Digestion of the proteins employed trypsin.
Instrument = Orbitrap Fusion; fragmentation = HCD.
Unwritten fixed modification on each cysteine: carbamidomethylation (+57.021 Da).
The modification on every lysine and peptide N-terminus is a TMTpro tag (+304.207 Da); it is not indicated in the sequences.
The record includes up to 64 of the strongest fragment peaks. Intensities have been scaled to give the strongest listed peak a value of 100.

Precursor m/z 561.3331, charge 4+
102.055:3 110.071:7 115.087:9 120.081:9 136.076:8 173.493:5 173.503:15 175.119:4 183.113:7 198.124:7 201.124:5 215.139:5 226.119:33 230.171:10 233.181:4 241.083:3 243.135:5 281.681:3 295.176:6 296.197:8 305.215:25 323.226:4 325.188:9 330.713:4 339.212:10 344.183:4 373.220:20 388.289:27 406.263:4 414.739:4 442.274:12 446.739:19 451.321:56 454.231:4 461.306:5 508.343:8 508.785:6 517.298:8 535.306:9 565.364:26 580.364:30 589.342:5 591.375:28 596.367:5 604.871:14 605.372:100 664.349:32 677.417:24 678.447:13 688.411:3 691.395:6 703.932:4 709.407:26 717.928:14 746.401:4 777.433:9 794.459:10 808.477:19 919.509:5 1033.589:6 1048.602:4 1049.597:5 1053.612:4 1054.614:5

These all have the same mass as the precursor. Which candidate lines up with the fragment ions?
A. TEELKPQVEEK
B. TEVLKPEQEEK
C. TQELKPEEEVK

TEELKPQVEEK, listed as A.

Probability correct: 99%
Explained peaks: 102.055 Imm-E; 198.124 int(PQ-CO); 215.139 int(EL-CO); 226.119 int(PQ); 243.135 int(EL); 281.681 y2-H2O^2+; 305.215 tag ion; 325.188 int(PQV); 406.263 b1; 451.321 y1; 454.231 int(PQVE); 508.785 y6-NH3^2+; 517.298 y6^2+; 535.306 b2; 580.364 y2; 596.367 b5-H2O^2+; 605.372 b5^2+; 664.349 b3; 691.395 y3-H2O; 709.407 y3; 717.928 b7^2+; 777.433 b4; 808.477 y4; 919.509 y5-NH3; 1033.589 y6